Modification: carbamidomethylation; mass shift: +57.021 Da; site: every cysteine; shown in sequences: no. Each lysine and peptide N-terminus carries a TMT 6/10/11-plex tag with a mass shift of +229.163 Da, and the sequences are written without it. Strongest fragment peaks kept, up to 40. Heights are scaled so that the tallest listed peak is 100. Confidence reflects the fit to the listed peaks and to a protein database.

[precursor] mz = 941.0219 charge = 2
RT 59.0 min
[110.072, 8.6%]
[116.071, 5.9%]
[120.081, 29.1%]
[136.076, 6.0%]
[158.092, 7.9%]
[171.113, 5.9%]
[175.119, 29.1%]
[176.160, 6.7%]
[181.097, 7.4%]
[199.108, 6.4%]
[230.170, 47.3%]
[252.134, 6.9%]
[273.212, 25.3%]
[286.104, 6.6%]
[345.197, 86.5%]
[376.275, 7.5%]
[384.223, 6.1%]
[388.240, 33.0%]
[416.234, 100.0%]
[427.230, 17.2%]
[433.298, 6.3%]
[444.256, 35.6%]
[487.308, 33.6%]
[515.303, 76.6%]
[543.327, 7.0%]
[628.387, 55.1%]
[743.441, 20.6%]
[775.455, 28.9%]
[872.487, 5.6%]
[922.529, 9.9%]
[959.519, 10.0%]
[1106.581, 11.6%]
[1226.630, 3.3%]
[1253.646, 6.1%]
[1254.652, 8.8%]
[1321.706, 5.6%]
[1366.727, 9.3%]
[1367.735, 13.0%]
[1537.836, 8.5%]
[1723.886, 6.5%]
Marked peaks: 175.12: y1; 444.26: y4; 543.33: y5; 743.44: y7; 872.49: y8; 959.52: y9; 1106.58: y10; 1253.65: y11; 1366.73: y12; 345.20: b1; 416.23: b2; 515.30: b3; 628.39: b4; 775.46: b5; 922.53: b6; 158.09: y1-NH3; 427.23: y4-NH3; 388.24: a2; 487.31: a3; 171.11: AV internal; 181.10: PT-H2O internal; 199.11: PT internal; 120.08: imm F; 230.17: intact tag; 1254.65: y11 13C; 1367.74: y12 13C
Candidate: DAVLFFSESLVPTAR
Assignment confidence: almost certain, 99%
Mods: only the fixed ones
Chemical formula: C84[13C]4H138N19[15N]O25
Calculated monoisotopic mass: 1880.0247 Da
Share of listed intensity explained: 86%
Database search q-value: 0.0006
Protein's organism: Mus musculus
Measured neutral mass: 1880.029 Da

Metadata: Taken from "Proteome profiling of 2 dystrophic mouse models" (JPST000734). The sample analysed here came from Mus musculus. Experimental condition: strain: C57BL/6 background; material: tibialis anterior muscle; health: mixed: healthy and Duchenne muscular dystrophy models; time: 80 weeks of age; multiplexed genotypes: wild type, mdx, mdx52 (3 mice each); fraction: IEF fraction 32. Protease for the digest: trypsin. Spectra were acquired by HCD fragmentation; the instrument was Q Exactive.